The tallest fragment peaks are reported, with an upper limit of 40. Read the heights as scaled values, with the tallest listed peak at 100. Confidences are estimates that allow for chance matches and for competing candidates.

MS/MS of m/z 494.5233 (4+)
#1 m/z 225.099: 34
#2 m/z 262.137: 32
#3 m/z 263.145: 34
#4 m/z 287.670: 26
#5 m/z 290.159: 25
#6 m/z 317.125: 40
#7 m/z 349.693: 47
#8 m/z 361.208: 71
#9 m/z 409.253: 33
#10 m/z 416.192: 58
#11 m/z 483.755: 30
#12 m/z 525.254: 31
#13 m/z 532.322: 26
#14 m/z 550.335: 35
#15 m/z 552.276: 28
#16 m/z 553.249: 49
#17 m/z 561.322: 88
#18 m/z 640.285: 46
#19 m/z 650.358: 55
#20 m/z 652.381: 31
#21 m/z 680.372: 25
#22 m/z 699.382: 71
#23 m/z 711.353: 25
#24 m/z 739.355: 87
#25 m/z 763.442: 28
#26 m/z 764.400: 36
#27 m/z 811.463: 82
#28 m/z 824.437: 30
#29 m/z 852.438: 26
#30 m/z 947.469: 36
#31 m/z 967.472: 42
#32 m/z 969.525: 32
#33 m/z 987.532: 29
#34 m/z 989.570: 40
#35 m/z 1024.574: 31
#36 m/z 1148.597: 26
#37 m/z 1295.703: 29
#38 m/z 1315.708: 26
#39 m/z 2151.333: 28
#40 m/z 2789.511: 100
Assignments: y5 = 561.322; b6 = 739.355; y7 = 811.463; y3 = 361.208; b3 = 416.192; internal W[Oxidation]NVH = 553.249; y6^2 = 349.693; y2 = 262.137; y9 = 1024.574; y6-H2O = 680.372; a6 = 711.353
Likeliest peptide: VW[Oxidation]NVHSVLNVLHSLVDK
Certainty: fair
Close rivals: VWNVH[Oxidation]SVLNVLHSLVDK [speculative]

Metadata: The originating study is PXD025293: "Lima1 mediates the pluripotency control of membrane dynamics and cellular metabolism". Organism: Mus musculus. The sample: treatment: proximity-dependent biotinylation of Lima1 interactors; extract: anti-biotin antibody enrichment of biotinylated peptides. Enzymatic digestion was performed using trypsin. Spectra were acquired on timsTOF Pro. Processing: isotope clusters collapsed and converted to charge 1; other peaks left as measured.